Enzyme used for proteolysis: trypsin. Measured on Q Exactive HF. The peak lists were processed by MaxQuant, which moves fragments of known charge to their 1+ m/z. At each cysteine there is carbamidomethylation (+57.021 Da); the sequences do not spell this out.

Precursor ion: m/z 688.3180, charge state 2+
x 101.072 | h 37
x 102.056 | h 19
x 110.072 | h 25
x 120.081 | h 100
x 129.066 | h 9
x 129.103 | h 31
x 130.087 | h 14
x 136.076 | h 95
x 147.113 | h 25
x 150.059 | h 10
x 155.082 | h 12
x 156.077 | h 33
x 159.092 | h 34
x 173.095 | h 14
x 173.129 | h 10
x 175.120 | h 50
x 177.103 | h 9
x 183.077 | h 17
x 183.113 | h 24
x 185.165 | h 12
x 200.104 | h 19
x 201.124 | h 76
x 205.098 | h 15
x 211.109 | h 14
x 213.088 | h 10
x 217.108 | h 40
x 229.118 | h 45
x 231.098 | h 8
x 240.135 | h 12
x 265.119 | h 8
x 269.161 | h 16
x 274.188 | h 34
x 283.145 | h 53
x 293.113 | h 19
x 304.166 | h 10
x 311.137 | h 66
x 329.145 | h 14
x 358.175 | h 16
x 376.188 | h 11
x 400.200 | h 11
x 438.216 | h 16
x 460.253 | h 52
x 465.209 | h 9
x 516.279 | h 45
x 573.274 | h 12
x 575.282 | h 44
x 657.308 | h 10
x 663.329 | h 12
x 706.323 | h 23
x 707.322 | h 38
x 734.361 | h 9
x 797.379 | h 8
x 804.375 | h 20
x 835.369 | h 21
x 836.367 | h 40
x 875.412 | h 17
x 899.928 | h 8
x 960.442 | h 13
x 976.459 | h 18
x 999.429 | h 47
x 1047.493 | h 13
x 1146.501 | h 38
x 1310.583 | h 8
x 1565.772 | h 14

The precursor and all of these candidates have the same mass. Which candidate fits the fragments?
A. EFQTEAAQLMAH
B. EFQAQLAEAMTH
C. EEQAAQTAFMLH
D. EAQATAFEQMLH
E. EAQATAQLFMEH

D, i.e. EAQATAFEQMLH. Per candidate, the matched b and y ions number 1 for A, 1 for B, 3 for C, 10 for D and 7 for E.

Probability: 99%
Explained peaks:
m/z 101.072: imm Q
m/z 102.056: a1
m/z 110.072: imm H
m/z 120.081: imm F
m/z 156.077: y1
m/z 173.095: a2
m/z 183.077: b2-H2O
m/z 269.161: y2
m/z 311.137: b3-H2O
m/z 329.145: b3
m/z 400.200: y3
m/z 438.216: y7++
m/z 657.308: y5
m/z 804.375: y6
m/z 875.412: y7
m/z 976.459: y8
m/z 1047.493: y9